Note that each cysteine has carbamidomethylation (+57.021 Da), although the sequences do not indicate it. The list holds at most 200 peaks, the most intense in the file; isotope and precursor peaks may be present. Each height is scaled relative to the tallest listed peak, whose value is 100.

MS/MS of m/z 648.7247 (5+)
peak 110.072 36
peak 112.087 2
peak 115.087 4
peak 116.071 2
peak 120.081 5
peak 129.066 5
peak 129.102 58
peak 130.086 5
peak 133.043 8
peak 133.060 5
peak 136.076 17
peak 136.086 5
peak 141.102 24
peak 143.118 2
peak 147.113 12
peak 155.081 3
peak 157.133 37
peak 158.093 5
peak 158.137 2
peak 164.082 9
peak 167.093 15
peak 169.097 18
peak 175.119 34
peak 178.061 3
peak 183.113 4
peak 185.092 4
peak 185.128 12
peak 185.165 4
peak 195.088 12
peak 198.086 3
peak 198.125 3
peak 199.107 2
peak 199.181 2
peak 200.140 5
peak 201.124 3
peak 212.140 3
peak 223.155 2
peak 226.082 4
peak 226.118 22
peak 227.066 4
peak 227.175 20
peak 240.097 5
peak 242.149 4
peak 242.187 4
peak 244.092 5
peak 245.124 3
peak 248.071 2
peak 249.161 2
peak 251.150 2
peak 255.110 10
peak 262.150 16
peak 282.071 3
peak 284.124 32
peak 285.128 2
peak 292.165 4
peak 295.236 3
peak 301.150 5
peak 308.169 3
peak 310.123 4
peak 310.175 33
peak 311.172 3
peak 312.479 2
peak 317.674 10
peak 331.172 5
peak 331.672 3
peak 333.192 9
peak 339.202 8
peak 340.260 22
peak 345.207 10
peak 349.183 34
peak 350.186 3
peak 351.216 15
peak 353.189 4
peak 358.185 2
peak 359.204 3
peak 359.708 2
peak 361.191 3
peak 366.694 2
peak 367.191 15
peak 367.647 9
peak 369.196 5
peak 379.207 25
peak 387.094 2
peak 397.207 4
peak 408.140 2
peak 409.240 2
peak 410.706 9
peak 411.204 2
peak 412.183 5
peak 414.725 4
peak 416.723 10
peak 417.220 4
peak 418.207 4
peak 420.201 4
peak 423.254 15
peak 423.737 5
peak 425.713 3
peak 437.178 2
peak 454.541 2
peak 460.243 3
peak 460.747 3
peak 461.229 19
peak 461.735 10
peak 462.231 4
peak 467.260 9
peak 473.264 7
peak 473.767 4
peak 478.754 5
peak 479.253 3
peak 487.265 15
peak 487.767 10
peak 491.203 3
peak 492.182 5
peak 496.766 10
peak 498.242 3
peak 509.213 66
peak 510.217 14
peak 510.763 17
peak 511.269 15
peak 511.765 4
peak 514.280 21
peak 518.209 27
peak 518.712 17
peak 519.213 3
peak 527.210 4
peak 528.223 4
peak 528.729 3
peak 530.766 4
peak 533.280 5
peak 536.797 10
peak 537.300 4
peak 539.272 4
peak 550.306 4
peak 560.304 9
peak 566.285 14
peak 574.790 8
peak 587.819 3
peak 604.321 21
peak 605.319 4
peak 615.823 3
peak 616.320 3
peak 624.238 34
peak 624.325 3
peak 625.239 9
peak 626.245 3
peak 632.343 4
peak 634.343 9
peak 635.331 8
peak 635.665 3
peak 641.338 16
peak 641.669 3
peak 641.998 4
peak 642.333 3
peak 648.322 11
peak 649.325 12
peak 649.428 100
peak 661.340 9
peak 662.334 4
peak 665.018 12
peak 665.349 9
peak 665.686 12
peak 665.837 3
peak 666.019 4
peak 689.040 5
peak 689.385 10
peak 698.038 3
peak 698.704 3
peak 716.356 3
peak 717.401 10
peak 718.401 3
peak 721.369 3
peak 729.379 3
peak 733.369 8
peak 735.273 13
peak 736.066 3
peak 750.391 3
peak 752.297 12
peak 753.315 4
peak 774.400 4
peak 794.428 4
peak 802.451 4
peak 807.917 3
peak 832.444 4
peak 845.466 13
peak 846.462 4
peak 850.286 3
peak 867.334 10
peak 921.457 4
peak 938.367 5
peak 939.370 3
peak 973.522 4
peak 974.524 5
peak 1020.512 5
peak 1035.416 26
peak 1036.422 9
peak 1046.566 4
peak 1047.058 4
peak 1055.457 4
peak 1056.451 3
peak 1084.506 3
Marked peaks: 110.072 H immonium, 112.087 R-NH3 immonium, 133.043 C(cam) immonium, 141.102 PA-CO internal, 157.133 a2, 158.093 y1-NH3, 158.137 a2 13C, 167.093 GH-CO internal, 169.097 PA internal, 175.119 y1, 183.113 VT-H2O internal, 185.092 SP internal, 185.128 b2, 195.088 GH internal, 198.125 PQ-CO internal, 201.124 VT internal, 226.118 PQ internal, 242.149 b3, 244.092 DQ internal, 245.124 y2-NH3, 248.071 CS internal, 255.110 y4^2+, 262.150 y2, 284.124 PAD internal, 285.128 PAD internal 13C, 308.169 LGH internal, 331.172 y3-H2O, 339.202 PQL internal, 349.183 y3, 350.186 y3 13C, 351.216 a4, 359.204 b7^2+, 359.708 b7^2+ 13C, 367.647 y6-H2O^2+, 379.207 b4, 397.207 IPAD internal, 412.183 PADQ internal, 414.725 b8-NH3^2+, 420.201 GHPQ internal, 467.260 PQLQ internal, 478.754 b9-NH3^2+, 479.253 b9-NH3^2+ 13C, 487.265 b9^2+, 487.767 b9^2+ 13C, 491.203 y4-H2O, 492.182 y4-NH3, 509.213 y4, 510.217 y4 13C, 518.209 y9^2+, 518.712 y9^2+ 13C, 519.213 y9^2+ 13C2, 527.210 PADQD internal, 536.797 b10^2+, 537.300 b10^2+ 13C, 604.321 b6, 605.319 b6 13C, 624.238 y5, 625.239 y5 13C, 626.245 y5 13C2, 641.338 b18^3+, 641.669 b18^3+ 13C, 641.998 b18^3+ 13C2, 642.333 b18^3+ 13C3, 662.334 PSRPSH internal, 665.018 b19^3+, 665.349 b19^3+ 13C, 665.686 b19^3+ 13C2, 666.019 b19^3+ 13C3, 698.038 b20^3+, 717.401 b7, 718.401 b7 13C, 735.273 y6-NH3, 752.297 y6, 845.466 b8, 846.462 b8 13C, 850.286 y7-NH3, 867.334 y7, 938.367 y8, 939.370 y8 13C, 973.522 b9, 974.524 b9 13C, 1035.416 y9, 1036.422 y9 13C, 1046.566 b20^2+, 1047.058 b20^2+ 13C, 1084.506 y20^2+
Potential peptides:
1. ALGHPQLQQVTSPSRPSHAVIPADQDCSSR - 99%
Elemental formula: C135H219N45O46S
Precursor error: -0.9 ppm
Intensity explained: 52%
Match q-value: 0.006
Measured neutral mass: 3238.587 Da
Specificity: one end was not made by the enzyme

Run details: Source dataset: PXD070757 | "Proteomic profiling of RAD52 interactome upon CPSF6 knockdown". Source organism: Homo sapiens. The sample was digested using trypsin. Setup: Q Exactive, HCD.